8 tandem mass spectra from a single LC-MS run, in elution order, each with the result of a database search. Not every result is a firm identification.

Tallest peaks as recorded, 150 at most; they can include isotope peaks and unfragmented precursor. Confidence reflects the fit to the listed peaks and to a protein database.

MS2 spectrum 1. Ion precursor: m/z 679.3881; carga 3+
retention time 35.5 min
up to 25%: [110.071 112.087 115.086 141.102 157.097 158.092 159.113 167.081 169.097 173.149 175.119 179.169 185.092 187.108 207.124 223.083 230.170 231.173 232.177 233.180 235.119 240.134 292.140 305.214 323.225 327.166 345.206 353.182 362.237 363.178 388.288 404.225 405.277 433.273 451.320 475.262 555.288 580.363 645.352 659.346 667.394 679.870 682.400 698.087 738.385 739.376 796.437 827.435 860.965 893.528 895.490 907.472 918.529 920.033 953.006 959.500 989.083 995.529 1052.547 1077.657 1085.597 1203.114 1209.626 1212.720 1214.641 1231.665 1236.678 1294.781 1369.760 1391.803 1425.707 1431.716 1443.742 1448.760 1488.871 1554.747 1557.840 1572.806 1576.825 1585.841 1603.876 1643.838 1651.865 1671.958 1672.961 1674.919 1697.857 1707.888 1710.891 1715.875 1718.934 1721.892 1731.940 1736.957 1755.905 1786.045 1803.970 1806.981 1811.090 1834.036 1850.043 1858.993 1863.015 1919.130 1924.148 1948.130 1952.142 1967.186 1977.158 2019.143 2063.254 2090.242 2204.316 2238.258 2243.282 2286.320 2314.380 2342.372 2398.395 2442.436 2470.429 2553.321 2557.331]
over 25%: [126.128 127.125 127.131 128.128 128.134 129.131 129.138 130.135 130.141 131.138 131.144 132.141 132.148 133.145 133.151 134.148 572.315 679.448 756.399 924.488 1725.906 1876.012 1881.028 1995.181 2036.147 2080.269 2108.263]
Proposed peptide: [+304.2071]-GAPDK[+304.2071]YESEK[+304.2071] - high
Explained intensity: 57% | Backbone bonds with an ion: 8 of 9 | Residues the ladder does not order: P3-D4
Ions assigned: y1 (451.320), y2 (580.363), y3 (667.394), y4 (796.437), y5 (959.500), y6 (1391.803), y8 (1603.876), y9 (1674.919), b1 (362.237), b2 (433.273), b4 (645.352), b5 (1077.657), b7 (1369.760), b9 (1585.841), a2 (405.277), a9 (1557.840), precursor (2036.147), intact tag (305.214), tag reporter (126.128), tag reporter (127.125), tag reporter (127.131), tag reporter (128.128), tag reporter (128.134), tag reporter (129.131), tag reporter (129.138), tag reporter (130.135), tag reporter (130.141), tag reporter (131.138), tag reporter (131.144), tag reporter (132.141), tag reporter (132.148), tag reporter (133.145), tag reporter (133.151), tag reporter (134.148)

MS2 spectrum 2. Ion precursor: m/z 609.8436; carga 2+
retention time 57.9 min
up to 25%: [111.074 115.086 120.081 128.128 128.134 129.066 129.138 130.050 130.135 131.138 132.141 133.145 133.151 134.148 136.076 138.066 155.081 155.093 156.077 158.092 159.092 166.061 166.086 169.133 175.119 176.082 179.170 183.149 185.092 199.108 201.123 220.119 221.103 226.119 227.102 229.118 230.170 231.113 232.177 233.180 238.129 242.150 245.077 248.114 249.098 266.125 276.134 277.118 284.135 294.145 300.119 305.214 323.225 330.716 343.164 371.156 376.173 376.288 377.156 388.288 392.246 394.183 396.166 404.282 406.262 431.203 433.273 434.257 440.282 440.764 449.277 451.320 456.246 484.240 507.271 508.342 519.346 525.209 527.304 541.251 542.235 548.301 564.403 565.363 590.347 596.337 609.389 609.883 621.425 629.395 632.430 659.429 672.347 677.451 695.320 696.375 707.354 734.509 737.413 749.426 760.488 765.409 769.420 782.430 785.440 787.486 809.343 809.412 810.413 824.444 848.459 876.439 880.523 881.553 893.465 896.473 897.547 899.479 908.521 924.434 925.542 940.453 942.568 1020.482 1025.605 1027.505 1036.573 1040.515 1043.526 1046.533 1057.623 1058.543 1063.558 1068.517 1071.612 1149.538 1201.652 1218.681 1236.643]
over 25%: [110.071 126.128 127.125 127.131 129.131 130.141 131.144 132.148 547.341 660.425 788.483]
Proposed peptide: [+304.2071]-ELLQHQF - very high
Explained intensity: 78% | Backbone bonds with an ion: 6 of 6 | Residues the ladder does not order: none
Ions assigned: y1 (166.086), y2 (294.145), y3 (431.203), y5 (672.347), b1 (434.257), b2 (547.341), b3 (660.425), b4 (788.483), b5 (925.542), b6^2 (527.304), y2-H2O (276.134), y2-NH3 (277.118), y4-H2O (541.251), y4-NH3 (542.235), b5-NH3 (908.521), b6-NH3 (1036.573), a1 (406.262), a2 (519.346), a3 (632.430), a4 (760.488), a5 (897.547), precursor (1218.681), QH-CO internal (238.129), LQ internal (242.150), QH internal (266.125), QHQ internal (394.183), LQHQ internal (507.271), immonium H (110.071), immonium F (120.081), intact tag (305.214), tag reporter (126.128), tag reporter (127.125), tag reporter (127.131), tag reporter (128.128), tag reporter (128.134), tag reporter (129.131), tag reporter (129.138), tag reporter (130.135), tag reporter (130.141), tag reporter (131.138), tag reporter (131.144), tag reporter (132.141), tag reporter (132.148), tag reporter (133.145), tag reporter (133.151), tag reporter (134.148), immonium H 13C (111.074)

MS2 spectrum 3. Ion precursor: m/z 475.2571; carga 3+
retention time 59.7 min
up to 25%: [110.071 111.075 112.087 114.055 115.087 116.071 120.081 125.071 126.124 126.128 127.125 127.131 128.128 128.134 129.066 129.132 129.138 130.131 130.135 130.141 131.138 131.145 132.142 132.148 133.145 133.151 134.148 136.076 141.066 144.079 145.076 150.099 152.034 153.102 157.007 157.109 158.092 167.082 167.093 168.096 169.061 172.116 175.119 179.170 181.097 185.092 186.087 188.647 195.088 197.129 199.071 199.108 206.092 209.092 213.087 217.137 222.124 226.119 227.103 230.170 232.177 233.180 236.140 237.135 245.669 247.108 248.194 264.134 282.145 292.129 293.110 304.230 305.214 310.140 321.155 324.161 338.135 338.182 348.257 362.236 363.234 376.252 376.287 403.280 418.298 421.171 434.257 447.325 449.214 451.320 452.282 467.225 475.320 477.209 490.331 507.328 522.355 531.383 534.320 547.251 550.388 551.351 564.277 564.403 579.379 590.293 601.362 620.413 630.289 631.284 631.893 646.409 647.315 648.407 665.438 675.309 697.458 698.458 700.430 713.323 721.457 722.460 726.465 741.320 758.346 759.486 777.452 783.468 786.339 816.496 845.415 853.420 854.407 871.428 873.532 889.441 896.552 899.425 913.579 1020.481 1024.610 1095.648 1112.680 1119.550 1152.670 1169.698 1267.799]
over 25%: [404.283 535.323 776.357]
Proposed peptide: [+304.2071]-VMLET[-18.0106]PEYR - high
Explained intensity: 70% | Backbone bonds with an ion: 8 of 8 | Residues the ladder does not order: none
Ions assigned: y1 (175.119), y2 (338.182), y3 (467.225), y4 (564.277), y5 (647.315), y5^2 (324.161), y6 (776.357), y7 (889.441), y8 (1020.481), b1 (404.283), b2 (535.323), b3 (648.407), b4 (777.452), y1-H2O (157.109), y1-NH3 (158.092), y2-NH3 (321.155), y3-H2O (449.214), y4-NH3 (547.251), y5-NH3 (630.289), y6-H2O (758.346), y7-H2O (871.428), a1 (376.287), a2 (507.328), a3 (620.413), T[-18.0106]P-CO internal (153.102), T[-18.0106]P internal (181.097), ET[-18.0106]-CO internal (185.092), PE-CO internal (199.108), PE-H2O internal (209.092), ET[-18.0106] internal (213.087), PE internal (227.103), ET[-18.0106]P-H2O internal (292.129), ET[-18.0106]P internal (310.140), immonium R-NH3 (112.087), immonium Y (136.076), intact tag (305.214), tag reporter (126.124), tag reporter (126.128), tag reporter (127.125), tag reporter (127.131), tag reporter (128.128), tag reporter (128.134), tag reporter (129.132), tag reporter (129.138), tag reporter (130.131), tag reporter (130.135), tag reporter (130.141), tag reporter (131.138), tag reporter (131.145), tag reporter (132.142), tag reporter (132.148), tag reporter (133.145), tag reporter (133.151), tag reporter (134.148)

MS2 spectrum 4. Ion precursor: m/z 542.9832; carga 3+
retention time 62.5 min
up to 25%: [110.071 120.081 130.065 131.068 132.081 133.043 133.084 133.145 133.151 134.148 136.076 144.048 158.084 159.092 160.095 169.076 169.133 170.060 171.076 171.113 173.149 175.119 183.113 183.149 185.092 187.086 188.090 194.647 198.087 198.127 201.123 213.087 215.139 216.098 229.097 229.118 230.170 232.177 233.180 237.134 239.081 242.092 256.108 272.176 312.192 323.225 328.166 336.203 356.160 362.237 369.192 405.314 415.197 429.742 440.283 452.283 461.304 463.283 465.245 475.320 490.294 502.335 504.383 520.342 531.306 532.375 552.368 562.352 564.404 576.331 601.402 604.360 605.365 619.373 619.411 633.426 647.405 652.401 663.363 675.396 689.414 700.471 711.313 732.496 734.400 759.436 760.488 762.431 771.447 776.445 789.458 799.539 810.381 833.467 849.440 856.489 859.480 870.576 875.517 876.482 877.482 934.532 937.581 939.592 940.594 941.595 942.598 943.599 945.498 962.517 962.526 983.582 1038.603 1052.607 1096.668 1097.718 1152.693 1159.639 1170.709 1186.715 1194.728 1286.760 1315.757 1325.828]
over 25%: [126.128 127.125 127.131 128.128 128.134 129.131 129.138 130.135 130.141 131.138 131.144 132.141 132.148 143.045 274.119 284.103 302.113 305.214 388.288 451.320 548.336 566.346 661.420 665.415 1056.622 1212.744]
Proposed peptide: DWLDK[+304.2071]VDK[+304.2071] - very high
Explained intensity: 69% | Backbone bonds with an ion: 6 of 7 | Residues the ladder does not order: D1-W2
Ions assigned: y1 (451.320), y2 (566.346), y3 (665.415), y4 (1097.718), y5 (1212.744), y6 (1325.828), b2 (302.113), b3 (415.197), b5 (962.526), b6^2 (531.306), y2-H2O (548.336), y3-H2O (647.405), y5-H2O (1194.728), b2-H2O (284.103), b5-NH3 (945.498), a2 (274.119), a5 (934.532), LD-CO internal (201.123), LD internal (229.118), K[+304.2071]V-CO internal (504.383), K[+304.2071]V internal (532.375), LDK[+304.2071] internal (661.420), LDK[+304.2071]V internal (760.488), DK[+304.2071]VD internal (762.431), immonium W (159.092), intact tag (305.214), tag reporter (126.128), tag reporter (127.125), tag reporter (127.131), tag reporter (128.128), tag reporter (128.134), tag reporter (129.131), tag reporter (129.138), tag reporter (130.135), tag reporter (130.141), tag reporter (131.138), tag reporter (131.144), tag reporter (132.141), tag reporter (132.148), tag reporter (133.145), tag reporter (133.151), tag reporter (134.148), immonium W 13C (160.095)

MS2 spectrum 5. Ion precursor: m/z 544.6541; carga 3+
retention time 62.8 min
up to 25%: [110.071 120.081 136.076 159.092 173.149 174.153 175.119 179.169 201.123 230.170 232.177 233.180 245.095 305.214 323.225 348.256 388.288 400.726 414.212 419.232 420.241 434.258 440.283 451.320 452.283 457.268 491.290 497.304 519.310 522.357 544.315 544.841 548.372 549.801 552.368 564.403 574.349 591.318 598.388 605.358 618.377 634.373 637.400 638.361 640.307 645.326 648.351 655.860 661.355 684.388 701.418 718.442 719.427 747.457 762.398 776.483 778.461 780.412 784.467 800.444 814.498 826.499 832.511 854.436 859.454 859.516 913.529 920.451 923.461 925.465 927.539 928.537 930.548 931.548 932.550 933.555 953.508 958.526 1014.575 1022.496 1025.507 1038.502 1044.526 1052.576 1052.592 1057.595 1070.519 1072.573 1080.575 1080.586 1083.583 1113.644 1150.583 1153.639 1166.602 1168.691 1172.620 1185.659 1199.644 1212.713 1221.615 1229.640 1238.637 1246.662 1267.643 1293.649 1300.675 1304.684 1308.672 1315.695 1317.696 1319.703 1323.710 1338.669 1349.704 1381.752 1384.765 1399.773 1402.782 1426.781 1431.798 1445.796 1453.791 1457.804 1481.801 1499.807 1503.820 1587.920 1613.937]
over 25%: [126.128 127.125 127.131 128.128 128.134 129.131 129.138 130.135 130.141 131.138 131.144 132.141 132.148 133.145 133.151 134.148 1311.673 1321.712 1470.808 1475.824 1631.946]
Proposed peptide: [+304.2071]-DVVTLPETK[+304.2071] with a sodium ion in place of a proton (+21.982 Da) (unlocalised) - low
Ions assigned: y1 (451.320), y2 (552.368), y4 (800.444), y4^2 (400.726), y5 (913.529), y5^2 (457.268), y6 (1014.575), y7 (1113.644), y8 (1212.713), b1 (420.241), b2 (519.310), b3 (618.377), b4 (719.427), b5 (832.511), b7 (1080.586), b4-H2O (701.418), b5-H2O (814.498), a7 (1052.592), precursor (1631.946), intact tag (305.214), tag reporter (126.128), tag reporter (127.125), tag reporter (127.131), tag reporter (128.128), tag reporter (128.134), tag reporter (129.131), tag reporter (129.138), tag reporter (130.135), tag reporter (130.141), tag reporter (131.138), tag reporter (131.144), tag reporter (132.141), tag reporter (132.148), tag reporter (133.145), tag reporter (133.151), tag reporter (134.148)

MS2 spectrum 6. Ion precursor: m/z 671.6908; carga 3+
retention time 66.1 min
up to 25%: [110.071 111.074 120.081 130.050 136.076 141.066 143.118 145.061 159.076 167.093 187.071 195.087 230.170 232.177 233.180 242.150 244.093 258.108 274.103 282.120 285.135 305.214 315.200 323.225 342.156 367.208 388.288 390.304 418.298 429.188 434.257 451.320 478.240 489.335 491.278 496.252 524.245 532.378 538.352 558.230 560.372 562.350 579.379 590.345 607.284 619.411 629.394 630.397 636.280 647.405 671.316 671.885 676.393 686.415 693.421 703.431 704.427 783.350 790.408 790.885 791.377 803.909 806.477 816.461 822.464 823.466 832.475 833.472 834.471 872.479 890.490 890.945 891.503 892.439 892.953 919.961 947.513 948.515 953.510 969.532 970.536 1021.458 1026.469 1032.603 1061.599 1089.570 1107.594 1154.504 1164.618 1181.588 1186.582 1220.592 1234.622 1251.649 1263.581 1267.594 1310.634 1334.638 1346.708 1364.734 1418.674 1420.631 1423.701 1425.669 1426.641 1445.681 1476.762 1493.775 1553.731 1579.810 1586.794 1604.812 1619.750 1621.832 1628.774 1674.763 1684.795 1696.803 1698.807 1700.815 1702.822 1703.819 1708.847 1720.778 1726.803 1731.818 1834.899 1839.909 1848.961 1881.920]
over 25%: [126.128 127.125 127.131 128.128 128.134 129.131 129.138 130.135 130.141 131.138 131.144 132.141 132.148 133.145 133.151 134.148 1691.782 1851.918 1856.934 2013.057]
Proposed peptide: no reliable match

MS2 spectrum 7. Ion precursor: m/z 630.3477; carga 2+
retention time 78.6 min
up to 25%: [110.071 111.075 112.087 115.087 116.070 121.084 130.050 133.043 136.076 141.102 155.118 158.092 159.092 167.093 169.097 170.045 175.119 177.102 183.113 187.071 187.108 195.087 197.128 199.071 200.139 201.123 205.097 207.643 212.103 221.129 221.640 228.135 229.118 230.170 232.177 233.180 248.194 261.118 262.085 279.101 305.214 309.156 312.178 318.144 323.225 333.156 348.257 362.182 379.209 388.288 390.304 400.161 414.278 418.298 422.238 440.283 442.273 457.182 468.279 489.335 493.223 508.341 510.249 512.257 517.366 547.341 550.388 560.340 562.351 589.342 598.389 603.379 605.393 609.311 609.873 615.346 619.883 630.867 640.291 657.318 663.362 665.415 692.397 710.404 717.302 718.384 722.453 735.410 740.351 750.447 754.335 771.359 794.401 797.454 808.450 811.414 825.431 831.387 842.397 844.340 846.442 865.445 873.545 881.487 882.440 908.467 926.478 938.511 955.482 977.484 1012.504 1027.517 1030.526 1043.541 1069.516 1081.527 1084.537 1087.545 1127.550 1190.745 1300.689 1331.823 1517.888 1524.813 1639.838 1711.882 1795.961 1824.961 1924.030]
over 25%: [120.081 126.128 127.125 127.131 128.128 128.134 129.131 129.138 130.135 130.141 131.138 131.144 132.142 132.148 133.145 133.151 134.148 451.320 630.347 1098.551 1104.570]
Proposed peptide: [+304.2071]-IANFMGFR - high
Explained intensity: 57% | Backbone bonds with an ion: 7 of 7 | Residues the ladder does not order: none
Ions assigned: y1 (175.119), y3 (379.209), y4 (510.249), y5 (657.318), y6 (771.359), y7 (842.397), b1 (418.298), b2 (489.335), b3 (603.379), b4 (750.447), b5 (881.487), b6 (938.511), y1-NH3 (158.092), y3-NH3 (362.182), y4-NH3 (493.223), y5-NH3 (640.291), y6-NH3 (754.335), a1 (390.304), a4 (722.453), precursor^2 (630.347), ANF internal (333.156), immonium R-NH3 (112.087), immonium F (120.081), intact tag (305.214), tag reporter (126.128), tag reporter (127.125), tag reporter (127.131), tag reporter (128.128), tag reporter (128.134), tag reporter (129.131), tag reporter (129.138), tag reporter (130.135), tag reporter (130.141), tag reporter (131.138), tag reporter (131.144), tag reporter (132.142), tag reporter (132.148), tag reporter (133.145), tag reporter (133.151), tag reporter (134.148), immonium F 13C (121.084)

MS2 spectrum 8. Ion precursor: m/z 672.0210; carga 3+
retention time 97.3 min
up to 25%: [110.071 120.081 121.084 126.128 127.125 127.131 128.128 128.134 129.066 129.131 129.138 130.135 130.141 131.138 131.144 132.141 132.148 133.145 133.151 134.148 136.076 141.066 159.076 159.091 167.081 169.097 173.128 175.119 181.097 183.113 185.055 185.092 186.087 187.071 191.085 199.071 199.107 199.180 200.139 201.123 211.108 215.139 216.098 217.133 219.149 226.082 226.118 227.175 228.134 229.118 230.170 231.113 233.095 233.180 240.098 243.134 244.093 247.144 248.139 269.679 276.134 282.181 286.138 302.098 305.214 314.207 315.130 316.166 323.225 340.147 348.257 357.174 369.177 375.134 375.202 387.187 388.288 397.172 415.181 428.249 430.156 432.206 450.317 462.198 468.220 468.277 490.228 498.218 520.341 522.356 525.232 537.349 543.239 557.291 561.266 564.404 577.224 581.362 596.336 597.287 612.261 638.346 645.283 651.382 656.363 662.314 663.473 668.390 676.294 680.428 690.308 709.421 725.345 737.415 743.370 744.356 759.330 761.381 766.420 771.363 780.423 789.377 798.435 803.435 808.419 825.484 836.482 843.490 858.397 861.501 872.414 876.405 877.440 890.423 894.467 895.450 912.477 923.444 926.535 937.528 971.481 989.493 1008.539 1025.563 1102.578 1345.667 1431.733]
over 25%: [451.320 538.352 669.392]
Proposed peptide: LDGEQFVSLLNEMSK[+304.2071] - very high
Explained intensity: 76% | Backbone bonds with an ion: 13 of 14 | Residues the ladder does not order: L1-D2
Ions assigned: y1 (451.320), y2 (538.352), y2^2 (269.679), y3 (669.392), y4 (798.435), y5 (912.477), y6 (1025.563), b2 (229.118), b3 (286.138), b4 (415.181), b5 (543.239), b6 (690.308), b7 (789.377), b8 (876.405), b9 (989.493), b10 (1102.578), b12 (1345.667), y2-H2O (520.341), y3-H2O (651.382), y4-H2O (780.423), y5-H2O (894.467), y5-NH3 (895.450), y6-NH3 (1008.539), b2-H2O (211.108), b4-H2O (397.172), b5-H2O (525.232), b7-H2O (771.363), b8-H2O (858.397), b9-H2O (971.481), a2 (201.123), a4 (387.187), a6 (662.314), a7 (761.381), GE-CO internal (159.076), GE internal (187.071), LL-CO internal (199.180), LN-CO internal (200.139), NE-CO internal (216.098), FV-CO internal (219.149), NE-H2O internal (226.082), LL internal (227.175), LN internal (228.134), NE internal (244.093), FV internal (247.144), QF-CO internal (248.139), QF internal (276.134), DGE internal (302.098), SLL internal (314.207), GEQ internal (315.130), LNE internal (357.174), NEM internal (375.134), QFV internal (375.202), SLLN internal (428.249), DGEQ internal (430.156), GEQF internal (462.198), immonium F (120.081), intact tag (305.214), tag reporter (126.128), tag reporter (127.125), tag reporter (127.131), tag reporter (128.128), tag reporter (128.134), tag reporter (129.131), tag reporter (129.138), tag reporter (130.135), tag reporter (130.141), tag reporter (131.138), tag reporter (131.144), tag reporter (132.141), tag reporter (132.148), tag reporter (133.145), tag reporter (133.151), tag reporter (134.148), immonium F 13C (121.084)

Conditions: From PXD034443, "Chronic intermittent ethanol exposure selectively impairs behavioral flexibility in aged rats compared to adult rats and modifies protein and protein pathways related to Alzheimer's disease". The sample comes from Rattus norvegicus. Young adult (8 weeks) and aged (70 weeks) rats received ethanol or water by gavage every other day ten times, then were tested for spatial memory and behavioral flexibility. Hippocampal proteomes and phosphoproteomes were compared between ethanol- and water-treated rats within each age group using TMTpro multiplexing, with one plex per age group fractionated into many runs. Experimental condition: material: hippocampus; time: young adult (8 weeks old at start); tmt mix: ethanol gavage and water gavage rats; fraction: 24. Digestion: trypsin. Analysis was carried out on Q Exactive HF.